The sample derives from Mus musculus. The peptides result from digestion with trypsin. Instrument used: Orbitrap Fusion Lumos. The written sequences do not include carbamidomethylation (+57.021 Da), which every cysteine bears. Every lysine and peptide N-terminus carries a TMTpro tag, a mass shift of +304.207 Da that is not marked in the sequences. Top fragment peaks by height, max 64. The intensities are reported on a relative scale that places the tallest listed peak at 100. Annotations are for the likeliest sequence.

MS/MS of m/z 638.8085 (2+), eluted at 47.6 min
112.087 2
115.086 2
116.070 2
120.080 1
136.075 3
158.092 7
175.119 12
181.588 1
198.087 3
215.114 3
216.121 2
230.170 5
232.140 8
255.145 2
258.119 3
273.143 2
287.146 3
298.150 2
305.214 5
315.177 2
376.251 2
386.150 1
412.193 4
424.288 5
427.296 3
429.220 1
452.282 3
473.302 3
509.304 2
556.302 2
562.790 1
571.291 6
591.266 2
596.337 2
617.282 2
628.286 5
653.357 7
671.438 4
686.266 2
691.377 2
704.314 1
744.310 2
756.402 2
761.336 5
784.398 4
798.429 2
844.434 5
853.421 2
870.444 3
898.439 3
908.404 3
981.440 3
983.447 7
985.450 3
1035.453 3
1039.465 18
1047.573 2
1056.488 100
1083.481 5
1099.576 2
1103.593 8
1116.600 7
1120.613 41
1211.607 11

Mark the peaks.
  175.119 y1
  232.140 y2
  452.282 b1
  509.304 b2
  596.337 b3
  653.357 b4
  784.398 b5
  898.439 b6
  158.092 y1-NH3
  215.114 y2-NH3
  315.177 y3-CH4SO
  429.220 y4-CH4SO
  617.282 y6-CH4SO
  704.314 y7-CH4SO
  761.336 y8-CH4SO
  424.288 a1
  756.402 a5
  870.444 a6
  112.087 imm. R-NH3
  120.080 imm. F
  305.214 tag ion

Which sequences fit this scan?
FGSGMNM(ox)GR (98%)

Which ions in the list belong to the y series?
y1 and y2.

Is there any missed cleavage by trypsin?
Missed cleavages: none.

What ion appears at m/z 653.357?
The ion b4 gives the peak at m/z 653.357; it corresponds to the first 4 residues (FGSG), charge 1+.

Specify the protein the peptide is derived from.
Heterogeneous nuclear ribonucleoprotein M (Hnrnpm, Q9D0E1), residues 362 to 370.